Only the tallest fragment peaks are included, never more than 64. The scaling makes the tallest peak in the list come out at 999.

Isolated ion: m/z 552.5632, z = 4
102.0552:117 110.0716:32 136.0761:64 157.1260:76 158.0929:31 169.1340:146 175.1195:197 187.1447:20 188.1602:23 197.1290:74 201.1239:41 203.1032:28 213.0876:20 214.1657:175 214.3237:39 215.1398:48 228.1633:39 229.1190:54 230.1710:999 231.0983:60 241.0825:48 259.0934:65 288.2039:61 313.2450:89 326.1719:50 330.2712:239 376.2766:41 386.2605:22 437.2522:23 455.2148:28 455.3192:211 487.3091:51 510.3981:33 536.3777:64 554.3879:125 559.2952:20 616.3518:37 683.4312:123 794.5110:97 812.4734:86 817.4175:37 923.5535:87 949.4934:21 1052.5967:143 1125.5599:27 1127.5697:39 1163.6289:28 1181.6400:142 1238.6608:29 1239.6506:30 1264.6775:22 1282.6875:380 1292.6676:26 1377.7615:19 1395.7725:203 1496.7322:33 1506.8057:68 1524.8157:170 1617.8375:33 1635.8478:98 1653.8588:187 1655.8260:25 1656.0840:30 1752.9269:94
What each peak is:
imm. E: 102.0552
imm. Y: 136.0761
y1-NH3+: 158.0929
int. PV-CO: 169.1340
y1+: 175.1195
int. LT-CO: 187.1447
int. PV: 197.1290
int. VE-CO: 201.1239
int. TE-CO: 203.1032
int. TE-H2O: 213.0876
int. LT: 215.1398
b2++: 228.1633
int. VE: 229.1190
whole tag: 230.1710
int. TE: 231.0983
int. EE-H2O: 241.0825
int. EE: 259.0934
int. PVE: 326.1719
a1+: 330.2712
y3+: 437.2522
int. PVEE: 455.2148
b2+: 455.3192
int. EK[TMT6plex]: 487.3091
b3-H2O+: 536.3777
b3+: 554.3879
int. EEK[TMT6plex]: 616.3518
b4+: 683.4312
y4+: 794.5110
b5+: 812.4734
y5+: 923.5535
y6+: 1052.5967
y7-H2O+: 1163.6289
y7+: 1181.6400
y8-H2O+: 1264.6775
y8+: 1282.6875
y9-H2O+: 1377.7615
y9+: 1395.7725
y10-H2O+: 1506.8057
y10+: 1524.8157
y11-H2O+: 1635.8478
y11+: 1653.8588
y12+: 1752.9269
Putative IDs:
- K[TMT6plex]PVEELTEEEK[TMT6plex]YVR (prob. 0.85)
- [TMT6plex]-KPVEELTEEEK[TMT6plex]YVR (prob. 0.15)
The fragments leave the site open.
Theoretical neutral mass: 2206.2251 Da; Mass error: -0.6 ppm; Matched intensity: 84%; Bonds covered: 11 of 13; Protein match: Small ribosomal subunit protein uS7m (MRPS7, Q9Y2R9); Position in protein: 53-66; Taxon: Homo sapiens; Neutral mass: 2206.224 Da; Order not fixed by the main ion series: K1-P2, Y12-V13

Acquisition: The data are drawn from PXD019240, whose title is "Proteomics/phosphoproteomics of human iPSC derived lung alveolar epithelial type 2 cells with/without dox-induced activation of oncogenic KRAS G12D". Organism(s): Homo sapiens. The sample: strain: iPSC line with NKX2-1 GFP and SFTPC tdTomato reporters; material: iPSC-derived alveolar epithelial type 2 cells; genotype: doxycycline-inducible KRAS G12D in AAVS1; extract: whole proteome; tmt mix: doxycycline vs vehicle. Enzyme used for proteolysis: trypsin. Measured on Q Exactive HF-X. The peak lists were processed by MaxQuant, which moves fragments of known charge to their 1+ m/z.